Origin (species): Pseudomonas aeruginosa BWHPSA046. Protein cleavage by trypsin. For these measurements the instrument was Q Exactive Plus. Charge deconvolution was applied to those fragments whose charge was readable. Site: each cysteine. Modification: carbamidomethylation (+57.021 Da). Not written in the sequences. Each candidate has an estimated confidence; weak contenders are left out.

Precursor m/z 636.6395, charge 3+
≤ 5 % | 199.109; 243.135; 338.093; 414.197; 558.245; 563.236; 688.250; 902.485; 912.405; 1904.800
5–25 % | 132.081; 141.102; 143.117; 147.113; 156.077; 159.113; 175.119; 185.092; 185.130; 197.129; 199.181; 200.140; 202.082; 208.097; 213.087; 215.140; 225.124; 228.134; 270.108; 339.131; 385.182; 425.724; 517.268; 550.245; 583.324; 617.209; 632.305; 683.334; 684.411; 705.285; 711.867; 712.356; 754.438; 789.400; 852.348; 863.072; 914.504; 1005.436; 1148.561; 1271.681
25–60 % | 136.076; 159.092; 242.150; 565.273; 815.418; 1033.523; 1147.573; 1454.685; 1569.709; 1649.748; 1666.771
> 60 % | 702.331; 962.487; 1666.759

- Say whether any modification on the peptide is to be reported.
  Nope.

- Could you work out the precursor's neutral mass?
  1906.897 Da, from (m/z − 1.00728) × 3.

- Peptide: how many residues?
  Its length is 16 residues.

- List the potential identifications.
  * LQPDGSYNAFIHFNER (99%)

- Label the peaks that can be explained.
  136.08 immonium Y, 175.12 y1+, 185.09 int. PD-CO, 213.09 int. PD, 225.12 b2-NH3+, 242.15 b2+, 270.11 int. PDG, 517.27 y8++, 565.27 y4+, 702.33 y5+, 815.42 y6+, 962.49 y7+, 1033.52 y8+, 1147.57 y9+, 1454.69 y12+, 1569.71 y13+, 1649.75 y14-NH3+, 1666.76 y14+

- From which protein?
  Type VI lipase immunity protein Tli3 (tli3, Q9I6M8), residues 104 to 119.

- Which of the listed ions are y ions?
  y1, y4, y5, y6, y7, y8, y9, y12, y13 and y14.

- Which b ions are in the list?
  b2.